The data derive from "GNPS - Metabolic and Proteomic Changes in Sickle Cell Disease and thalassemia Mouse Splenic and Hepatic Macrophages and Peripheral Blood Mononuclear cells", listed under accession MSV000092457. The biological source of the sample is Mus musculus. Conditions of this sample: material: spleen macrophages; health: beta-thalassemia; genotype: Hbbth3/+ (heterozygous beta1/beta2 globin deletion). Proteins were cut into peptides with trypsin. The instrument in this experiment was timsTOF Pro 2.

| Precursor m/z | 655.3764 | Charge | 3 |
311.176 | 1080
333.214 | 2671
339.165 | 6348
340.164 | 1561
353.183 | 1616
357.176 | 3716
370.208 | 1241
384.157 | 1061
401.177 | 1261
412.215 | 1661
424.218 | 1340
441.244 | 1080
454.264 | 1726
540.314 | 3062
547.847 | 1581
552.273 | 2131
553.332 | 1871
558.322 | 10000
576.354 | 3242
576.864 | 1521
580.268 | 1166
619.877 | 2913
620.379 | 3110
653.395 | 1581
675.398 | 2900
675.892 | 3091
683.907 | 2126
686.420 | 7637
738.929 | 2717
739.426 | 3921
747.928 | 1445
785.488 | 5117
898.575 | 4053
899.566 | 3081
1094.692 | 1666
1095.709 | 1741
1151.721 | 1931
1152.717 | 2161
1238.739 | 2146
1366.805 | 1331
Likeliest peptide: EVQLQQSGPVLVKPGASVK
Match probability: 0.99
Could also be: none in contention
Modifications: none; Chemical formula: C87H150N24O27; Precursor mass error: -1.5 ppm; Explained intensity: 74%; Bonds covered: 11 of 18; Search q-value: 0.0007; Protein: Immunoglobulin heavy variable V1-19 (Ighv1-19, A0A0A6YWX0); Residues whose order the peaks leave open: E1-Q3, P9-V10, P14-A16, S17-K19
Fragment ions: 333.214 -> y(3); 339.165 -> b(3)-H2O; 357.176 -> b(3); 370.208 -> int QLQ; 401.177 -> int QQSG; 540.314 -> y(6)-H2O; 547.847 -> y(11) 2+; 558.322 -> y(6); 576.354 -> y(12) 2+; 619.877 -> y(13) 2+; 620.379 -> y(13) 2+ 13C; 675.398 -> y(14)-NH3 2+; 683.907 -> y(14) 2+; 686.420 -> y(7); 738.929 -> y(15)-H2O 2+; 739.426 -> y(15)-NH3 2+; 747.928 -> y(15) 2+; 785.488 -> y(8); 898.575 -> y(9); 1094.692 -> y(11); 1151.721 -> y(12); 1152.717 -> y(12) 13C; 1238.739 -> y(13); 1366.805 -> y(14)